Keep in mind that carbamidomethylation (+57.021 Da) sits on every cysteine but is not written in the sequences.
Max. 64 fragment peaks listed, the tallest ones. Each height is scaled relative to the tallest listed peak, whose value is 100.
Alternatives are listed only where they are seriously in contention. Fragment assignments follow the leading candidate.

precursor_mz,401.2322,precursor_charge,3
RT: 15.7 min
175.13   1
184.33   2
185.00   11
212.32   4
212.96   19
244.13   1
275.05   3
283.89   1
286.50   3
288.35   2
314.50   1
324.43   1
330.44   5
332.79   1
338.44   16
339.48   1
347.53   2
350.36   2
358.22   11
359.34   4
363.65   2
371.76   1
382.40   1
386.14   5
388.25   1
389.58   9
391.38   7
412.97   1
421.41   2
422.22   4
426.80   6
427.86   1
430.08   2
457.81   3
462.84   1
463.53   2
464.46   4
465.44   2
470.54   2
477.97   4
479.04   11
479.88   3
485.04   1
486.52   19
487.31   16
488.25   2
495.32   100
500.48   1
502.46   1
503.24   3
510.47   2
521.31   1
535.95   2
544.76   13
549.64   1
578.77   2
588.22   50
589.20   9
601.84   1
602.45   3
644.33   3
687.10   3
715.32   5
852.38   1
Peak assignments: 602.45 y5; 426.80 y7²⁺; 495.32 y8²⁺; 544.76 y9²⁺; 363.65 y9³⁺; 212.96 b2; 422.22 b7²⁺; 457.81 b8²⁺; 486.52 y8-H2O²⁺; 185.00 a2; 358.22 y6²⁺ or b6²⁺
Interpretation: LVHHLDQALR
Est. probability: 99%
Mods: none; Formula: C53H88N18O14; Monoisotopic mass: 1200.6727 Da; Share of listed intensity explained: 47%; Source protein: Protein translocase subunit SecA (secA, A0A2T5IMH3); Taxon: Trichococcus patagoniensis; Precursor neutral mass: 1200.675 Da; Order taken from the database: H4-L5, D6-Q7, L9-R10

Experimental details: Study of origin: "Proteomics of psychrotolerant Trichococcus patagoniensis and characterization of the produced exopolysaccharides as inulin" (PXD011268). The biological source of the sample is Trichococcus patagoniensis. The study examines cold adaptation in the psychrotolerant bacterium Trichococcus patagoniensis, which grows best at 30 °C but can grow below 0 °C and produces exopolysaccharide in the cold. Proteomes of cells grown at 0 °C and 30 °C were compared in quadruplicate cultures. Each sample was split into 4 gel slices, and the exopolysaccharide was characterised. Sample conditions: strain: DSM 18806T; material: cells; treatment: growth at 30 °C; extract: French press lysate, in-gel tryptic digest; fraction: gel slice a. For digestion, trypsin was used. Tandem mass spectra were obtained on LTQ Orbitrap by means of CID fragmentation. Low-resolution MS/MS; allow 0.5 m/z on fragment masses.